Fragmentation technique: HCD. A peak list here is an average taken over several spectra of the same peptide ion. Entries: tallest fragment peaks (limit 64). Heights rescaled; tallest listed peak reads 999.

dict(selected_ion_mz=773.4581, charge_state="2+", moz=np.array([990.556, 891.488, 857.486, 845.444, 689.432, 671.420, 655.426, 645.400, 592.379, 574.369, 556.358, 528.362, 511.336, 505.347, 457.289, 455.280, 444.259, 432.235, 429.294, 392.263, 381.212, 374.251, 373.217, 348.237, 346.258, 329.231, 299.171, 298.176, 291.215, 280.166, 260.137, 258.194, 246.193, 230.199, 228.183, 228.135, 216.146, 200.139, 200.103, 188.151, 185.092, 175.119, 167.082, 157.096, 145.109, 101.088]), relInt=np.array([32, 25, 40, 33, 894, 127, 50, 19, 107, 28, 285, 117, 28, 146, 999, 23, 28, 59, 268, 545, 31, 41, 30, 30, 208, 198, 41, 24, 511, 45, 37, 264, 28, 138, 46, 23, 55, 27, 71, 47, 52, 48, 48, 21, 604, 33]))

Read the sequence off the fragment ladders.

The precursor's neutral mass is 1544.902 Da, given m/z 773.4581 and charge 2+.

y series, read from the C-terminus, starting from water plus a proton (19.018):
y1 291.215: +272.197 = K(+144.10)
y2 392.263: +101.048 = T
y3 505.347: +113.084 = L/I
y4 592.379: +87.032 = S
y5 689.432: +97.053 = P
y7 891.488: +202.056 = a mass that would fit D + S
y8 990.556: +99.068 = V
Remainder from the last y ion to MH+: 555.35 = a gap, left open

b series (read from the N-terminus; start 1.007, a proton):
b1 258.194: +257.187 = L/I with the terminal +144.10
b2 329.231: +71.037 = A
b3 457.289: +128.058 = Q
b4 556.358: +99.069 = V
b5 655.426: +99.068 = V
b7 857.486: +202.060 = a mass that would fit A + M, or C + V, or D + S

Combined: (+144.10)-LAQVV{202.060}PSLTK(+144.10). These steps give only the mass of each gap. L is written for L/I.

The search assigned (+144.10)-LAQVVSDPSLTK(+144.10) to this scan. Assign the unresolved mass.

SD weighs 202.059, for the gap of 202.060.
Its calculated mass is 1544.902 Da, and the precursor gives 1544.902.

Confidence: firm, 99%
Matched peaks: 291.22 is y(1) | 392.26 is y(2) | 505.35 is y(3) | 592.38 is y(4) | 689.43 is y(5) | 891.49 is y(7) | 990.56 is y(8) | 258.19 is b(1) | 329.23 is b(2) | 457.29 is b(3) | 556.36 is b(4) | 655.43 is b(5) | 857.49 is b(7) | 374.25 is y(2)-H2O | 574.37 is y(4)-H2O | 671.42 is y(5)-H2O | 230.20 is a(1) | 429.29 is a(3) | 528.36 is a(4) | 157.10 is internal PS-CO | 167.08 is internal PS-H2O | 185.09 is internal PS | 200.10 is internal AQ | 200.14 is internal QV-CO | 228.14 is internal QV | 280.17 is internal PSL-H2O | 298.18 is internal PSL | 299.17 is internal AQV | 145.11 is cleaved tag